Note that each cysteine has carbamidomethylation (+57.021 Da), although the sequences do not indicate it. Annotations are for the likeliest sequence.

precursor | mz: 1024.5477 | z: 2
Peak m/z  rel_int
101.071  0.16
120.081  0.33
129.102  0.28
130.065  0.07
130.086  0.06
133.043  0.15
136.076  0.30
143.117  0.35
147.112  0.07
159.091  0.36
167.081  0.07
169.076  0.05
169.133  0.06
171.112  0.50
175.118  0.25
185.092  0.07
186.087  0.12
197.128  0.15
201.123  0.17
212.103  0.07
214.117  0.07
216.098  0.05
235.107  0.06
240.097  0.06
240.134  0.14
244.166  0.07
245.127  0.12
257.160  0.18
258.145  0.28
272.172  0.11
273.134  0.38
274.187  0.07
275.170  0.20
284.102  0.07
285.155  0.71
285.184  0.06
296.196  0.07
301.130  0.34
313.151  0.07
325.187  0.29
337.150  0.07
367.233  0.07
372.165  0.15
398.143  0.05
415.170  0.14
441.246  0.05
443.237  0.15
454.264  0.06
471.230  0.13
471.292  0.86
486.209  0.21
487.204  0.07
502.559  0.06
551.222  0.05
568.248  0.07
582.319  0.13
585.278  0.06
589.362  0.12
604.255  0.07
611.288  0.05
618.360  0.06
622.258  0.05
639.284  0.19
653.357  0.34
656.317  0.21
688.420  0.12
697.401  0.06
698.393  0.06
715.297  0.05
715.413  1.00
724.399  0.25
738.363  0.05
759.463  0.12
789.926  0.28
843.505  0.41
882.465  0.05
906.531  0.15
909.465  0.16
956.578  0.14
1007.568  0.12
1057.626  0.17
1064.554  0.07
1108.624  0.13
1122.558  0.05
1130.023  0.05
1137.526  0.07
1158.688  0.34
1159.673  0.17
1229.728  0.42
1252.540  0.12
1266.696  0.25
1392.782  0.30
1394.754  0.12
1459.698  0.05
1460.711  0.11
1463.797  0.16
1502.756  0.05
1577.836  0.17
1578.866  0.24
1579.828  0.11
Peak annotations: 147.112 (y1 +K), 275.170 (y2 +Q), 471.292 (y4 +PV), 618.360 (y5 +F), 715.413 (y6 +P), 843.505 (y7 +K), 956.578 (y8 +I), 1057.626 (y9 +T), 1158.688 (y10 +T), 1229.728 (y11 +A), 1392.782 (y12 +Y), 882.465 (y15^2+ +WNA), 171.112 (b2 +AV), 285.155 (b3 +N), 471.230 (b4 +W), 585.278 (b5 +N), 656.317 (b6 +A), 129.102 (y1-H2O), 130.086 (y1-NH3), 258.145 (y2-NH3), 454.264 (y4-NH3), 698.393 (y6-NH3), 568.248 (b5-NH3), 639.284 (b6-NH3), 143.117 (a2), 257.160 (a3), 443.237 (a4), 169.133 (int(PV-CO)), 186.087 (int(NA)), 197.128 (int(PV)), 214.117 (int(VN)), 235.107 (int(AY)), 245.127 (int(PF)), 273.134 (int(NW-CO)), 301.130 (int(NW)), 325.187 (int(PVQ)), 372.165 (int(WNA)), 415.170 (int(NWN)), 441.246 (int(PFPV)), 486.209 (int(NWNA)), 101.071 (imm(Q)), 120.081 (imm(F)), 136.076 (imm(Y)), 159.091 (imm(W))
ID: AVNWNAYATTIKPFPVQK
Chance of being right: 99%
Molecular formula: C97H146N24O25
Precursor error: -4.0 ppm
Explained intensity: 63%
Bond coverage: 15 of 17
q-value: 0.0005
Protein: Pantetheine hydrolase VNN2 (VNN2, O95498)
Species: Homo sapiens
Observed mass: 2047.081 Da
Termini: one end was not made by the enzyme
Residues whose order the peaks leave open: A1-V2, P15-V16

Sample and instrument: The study covers Mycobacterium tuberculosis and Homo sapiens. Recorded for this sample: extract: FASP tryptic digest. Digest: trypsin. Instrument and fragmentation method: Q Exactive, HCD.